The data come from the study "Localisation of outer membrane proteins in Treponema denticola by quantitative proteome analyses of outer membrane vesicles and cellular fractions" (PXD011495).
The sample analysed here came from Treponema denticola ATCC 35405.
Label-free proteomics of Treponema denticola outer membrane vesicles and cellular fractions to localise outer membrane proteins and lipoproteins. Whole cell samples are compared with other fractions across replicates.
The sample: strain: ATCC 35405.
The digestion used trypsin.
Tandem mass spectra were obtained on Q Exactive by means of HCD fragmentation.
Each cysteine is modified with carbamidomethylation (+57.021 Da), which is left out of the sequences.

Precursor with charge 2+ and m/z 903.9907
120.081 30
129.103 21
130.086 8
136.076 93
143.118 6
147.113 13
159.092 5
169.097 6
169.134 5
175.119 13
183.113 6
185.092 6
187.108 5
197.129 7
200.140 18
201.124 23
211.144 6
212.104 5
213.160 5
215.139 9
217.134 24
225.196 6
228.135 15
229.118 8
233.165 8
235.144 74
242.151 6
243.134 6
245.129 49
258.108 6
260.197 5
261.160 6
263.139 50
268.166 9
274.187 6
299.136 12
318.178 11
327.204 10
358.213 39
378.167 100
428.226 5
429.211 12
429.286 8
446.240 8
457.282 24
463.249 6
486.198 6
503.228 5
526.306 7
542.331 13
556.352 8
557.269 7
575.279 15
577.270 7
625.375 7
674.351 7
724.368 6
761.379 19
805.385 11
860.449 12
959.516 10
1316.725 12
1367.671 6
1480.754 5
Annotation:
mz,ion
147.113,y1
318.178,y3
446.240,y4
575.279,y5
674.351,y6
761.379,y7
860.449,y8
959.516,y9
1316.725,y12
263.139,b2
378.167,b3
129.103,y1-H2O
130.086,y1-NH3
187.108,y2-NH3
428.226,y4-H2O
429.211,y4-NH3
557.269,y5-H2O
245.129,b2-H2O
235.144,a2
201.124,internal DI-CO
211.144,internal IP
213.160,internal IV
229.118,internal DI
233.165,internal FI-CO
258.108,internal EQ
261.160,internal FI
358.213,internal IPF
457.282,internal PFIV
556.352,internal PFIVV
120.081,imm. F
136.076,imm. Y
Match: YVDIPFIVVSVEQNGK
Conf.: very high, 99%
Competing matches: nothing close
Modified residues: none | Formula: C84H131N19O25 | Matched intensity: 71% | Cleavages seen: 11 of 15 | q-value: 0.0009 | From protein: Trk system potassium uptake protein TrkA (trkA, Q73RK1)